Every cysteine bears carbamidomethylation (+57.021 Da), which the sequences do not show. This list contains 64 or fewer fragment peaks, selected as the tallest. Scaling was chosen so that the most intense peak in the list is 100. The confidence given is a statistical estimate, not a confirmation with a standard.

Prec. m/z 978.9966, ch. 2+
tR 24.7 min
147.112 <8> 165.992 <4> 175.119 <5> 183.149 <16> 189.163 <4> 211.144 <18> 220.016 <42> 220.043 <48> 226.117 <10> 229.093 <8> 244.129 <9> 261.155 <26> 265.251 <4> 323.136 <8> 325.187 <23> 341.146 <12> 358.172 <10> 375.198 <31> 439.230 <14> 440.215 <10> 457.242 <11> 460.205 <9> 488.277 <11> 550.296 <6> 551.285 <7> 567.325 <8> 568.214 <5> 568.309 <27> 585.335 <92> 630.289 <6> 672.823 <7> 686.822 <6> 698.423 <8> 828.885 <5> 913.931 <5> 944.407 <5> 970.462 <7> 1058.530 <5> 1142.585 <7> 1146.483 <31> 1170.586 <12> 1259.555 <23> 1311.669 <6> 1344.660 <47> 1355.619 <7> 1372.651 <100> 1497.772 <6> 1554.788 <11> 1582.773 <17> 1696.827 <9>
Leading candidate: SDKEWNRDDLLPLNNK
Certainty: 0.99
Molecular formula: C84H133N25O29
Precursor error: +4.4 ppm
Bond coverage: 8 of 15
Taxon: Plasmodium falciparum
Neutral mass: 1955.979 Da
Order taken from the database: S1-E4, W5-D9
Peak annotations: [(147.11, "y1+"), (183.15, "int LP-CO"), (211.14, "int LP"), (229.09, "int NN"), (244.13, "y2-NH3+"), (261.16, "y2+"), (325.19, "int PLN"), (358.17, "y3-NH3+"), (375.20, "y3+"), (439.23, "int PLNN"), (460.21, "b4+"), (488.28, "y4+"), (568.31, "y5-NH3+"), (585.34, "y5+"), (630.29, "b10++"), (686.82, "b11++"), (698.42, "y6+"), (970.46, "precursor-NH3++"), (1146.48, "b9+"), (1259.56, "b10+"), (1355.62, "b11-NH3+"), (1372.65, "b11+"), (1497.77, "y12+"), (1554.79, "a13+"), (1582.77, "b13+"), (1696.83, "b14+")]

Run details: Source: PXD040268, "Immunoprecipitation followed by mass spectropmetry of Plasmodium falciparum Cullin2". The sample was prepared from Plasmodium falciparum 3D7. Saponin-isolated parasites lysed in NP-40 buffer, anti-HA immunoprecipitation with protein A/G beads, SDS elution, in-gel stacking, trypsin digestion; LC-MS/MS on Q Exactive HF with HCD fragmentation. Sample conditions: material: asexual blood-stage parasites (saponin-isolated); genotype: PfCullin-2-cDDHA knock-in (HA-tagged); treatment: bait PfCullin-2-HA; extract: anti-HA immunoprecipitate. Enzyme: trypsin. MS instrument: Q Exactive HF | fragmentation: HCD.